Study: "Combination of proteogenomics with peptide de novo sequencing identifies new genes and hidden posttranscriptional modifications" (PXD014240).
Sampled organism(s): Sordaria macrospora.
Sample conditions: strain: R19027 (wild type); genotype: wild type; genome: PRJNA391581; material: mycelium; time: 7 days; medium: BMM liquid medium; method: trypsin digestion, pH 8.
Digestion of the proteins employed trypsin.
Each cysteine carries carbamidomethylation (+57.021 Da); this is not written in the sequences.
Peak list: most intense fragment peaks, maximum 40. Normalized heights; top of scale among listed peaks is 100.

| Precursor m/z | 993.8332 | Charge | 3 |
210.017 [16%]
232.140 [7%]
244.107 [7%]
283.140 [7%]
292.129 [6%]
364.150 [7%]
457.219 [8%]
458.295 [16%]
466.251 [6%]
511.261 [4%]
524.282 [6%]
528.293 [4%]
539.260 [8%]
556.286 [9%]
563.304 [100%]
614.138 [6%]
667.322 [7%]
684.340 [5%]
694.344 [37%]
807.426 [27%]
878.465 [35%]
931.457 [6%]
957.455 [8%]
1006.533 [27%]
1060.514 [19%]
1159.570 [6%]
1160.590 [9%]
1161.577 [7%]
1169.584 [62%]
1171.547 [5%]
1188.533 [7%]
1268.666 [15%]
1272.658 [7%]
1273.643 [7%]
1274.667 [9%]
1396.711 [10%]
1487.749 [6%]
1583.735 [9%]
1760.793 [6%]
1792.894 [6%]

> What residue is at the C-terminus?
Arginine (R).

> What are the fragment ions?
232.140  y2
244.107  b2
283.140  internal PAN
292.129  internal YQ
457.219  b4
466.251  y4
524.282  internal PANLQ
528.293  a5
539.260  b5-NH3
556.286  b5
563.304  y5
667.322  b6-NH3
684.340  b6
694.344  y6
807.426  y7
878.465  y8
957.455  b8
1006.533  y9
1169.584  y10
1188.533  b11
1268.666  y11
1396.711  y12
1792.894  b17-H2O

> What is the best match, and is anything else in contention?
WGVNVQCLSGSPANLQVYQAIMPPHGR - 99%